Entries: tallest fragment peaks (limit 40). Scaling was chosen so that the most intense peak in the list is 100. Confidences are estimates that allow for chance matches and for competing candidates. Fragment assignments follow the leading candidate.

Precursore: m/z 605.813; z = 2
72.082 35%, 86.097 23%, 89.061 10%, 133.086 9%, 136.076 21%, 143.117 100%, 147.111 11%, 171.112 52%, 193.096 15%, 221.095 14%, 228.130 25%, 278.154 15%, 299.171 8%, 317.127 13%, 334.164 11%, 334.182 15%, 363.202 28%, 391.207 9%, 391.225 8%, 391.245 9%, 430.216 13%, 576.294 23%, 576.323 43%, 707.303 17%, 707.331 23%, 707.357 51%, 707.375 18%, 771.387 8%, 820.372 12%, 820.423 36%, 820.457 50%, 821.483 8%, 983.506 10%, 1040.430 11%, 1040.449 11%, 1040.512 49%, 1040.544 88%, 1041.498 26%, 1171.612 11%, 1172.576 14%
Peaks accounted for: y1+ +K (147.111) | y2+ +M (278.154) | y3+ +I (391.245) | y5+ +GQ (576.323) | y6+ +M (707.357) | y7+ +L (820.457) | y8+ +Y (983.506) | y9+ +G (1040.512) | b2+ +AV (171.112) | b3+ +G (228.130) | b4+ +Y (391.207) | b8+ (820.423) | a2+ (143.117) | a4+ (363.202) | internal GY-CO (193.096) | internal GY (221.095) | internal GQI (299.171) | internal MGQ (317.127) | internal GYL (334.182) | internal LMGQ (430.216) | imm V (72.082) | imm L/I (86.097) | imm Y (136.076) | y9+ 13C (1041.498)
First choice: AVGYLMGQIMK
Assignment confidence: 99%
Elemental formula: C54H91N13O14S2
Monoisotopic mass: 1209.6250 Da
Share of listed intensity explained: 71%
Observed mass: 1209.611 Da

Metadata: The study characterizes membrane vesicles shed by Lactobacillus species and compares the protein content of purified vesicles with that of the producing cell pellets. Vesicles and pellets were harvested at 60 h from anaerobic MRS cultures in biological triplicate and analysed by shotgun proteomics. Sample details: organism: Lactobacillus reuteri; strain: ATCC 23272; material: cell pellet; time: 60 h growth; medium: MRS broth, anaerobic. Enzyme used for proteolysis: trypsin. Analysis was carried out on TripleTOF 5600.